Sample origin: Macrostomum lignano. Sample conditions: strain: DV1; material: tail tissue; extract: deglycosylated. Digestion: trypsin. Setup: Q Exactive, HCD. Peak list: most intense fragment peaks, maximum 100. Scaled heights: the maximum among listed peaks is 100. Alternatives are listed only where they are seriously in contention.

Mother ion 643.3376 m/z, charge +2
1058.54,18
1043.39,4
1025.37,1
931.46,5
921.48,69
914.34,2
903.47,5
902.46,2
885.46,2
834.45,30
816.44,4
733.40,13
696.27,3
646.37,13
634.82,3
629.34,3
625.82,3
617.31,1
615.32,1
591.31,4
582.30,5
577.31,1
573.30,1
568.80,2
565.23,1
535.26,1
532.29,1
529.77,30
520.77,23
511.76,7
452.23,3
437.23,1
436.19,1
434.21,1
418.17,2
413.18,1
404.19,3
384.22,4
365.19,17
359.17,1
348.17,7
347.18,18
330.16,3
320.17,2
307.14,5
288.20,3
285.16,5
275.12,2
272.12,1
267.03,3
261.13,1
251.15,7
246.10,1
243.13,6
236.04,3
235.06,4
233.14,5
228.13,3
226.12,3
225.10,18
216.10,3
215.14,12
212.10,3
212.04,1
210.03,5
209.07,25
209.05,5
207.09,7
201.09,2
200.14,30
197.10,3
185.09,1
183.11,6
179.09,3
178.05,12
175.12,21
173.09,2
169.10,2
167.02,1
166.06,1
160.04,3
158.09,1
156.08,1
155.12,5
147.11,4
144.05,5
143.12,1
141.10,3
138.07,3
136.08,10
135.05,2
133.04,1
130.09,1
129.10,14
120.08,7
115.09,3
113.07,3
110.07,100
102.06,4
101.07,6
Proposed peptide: NLHSTSPNFIR
Estimated probability: 99%
Calculated monoisotopic mass: 1284.6575 Da
Error: +2.5 ppm
Intensity explained: 65%
Measured neutral mass: 1284.661 Da
Order not shown by the fragments: N1-L2, P7-F9
Identified fragments:
y1: 175.12
y2: 288.20
y5: 646.37
y6: 733.40
y7: 834.45
y8: 921.48
y9: 1058.54
y9 2+: 529.77
b2: 228.13
b3: 365.19
b4: 452.23
y1-NH3: 158.09
y4-NH3: 532.29
y5-NH3: 629.34
y7-H2O: 816.44
y8-H2O: 903.47
y9-H2O 2+: 520.77
y10-H2O 2+: 577.31
b3-H2O: 347.18
b3-NH3: 348.17
b4-H2O: 434.21
b5-H2O: 535.26
a2: 200.14
prec-NH3 2+: 634.82
internal SP: 185.09
internal HS-CO: 197.10
internal HS-H2O: 207.09
internal PN: 212.10
internal HS: 225.10
internal LH: 251.15
internal PNF: 359.17
internal HSTS: 413.18
immonium H: 110.07
immonium F: 120.08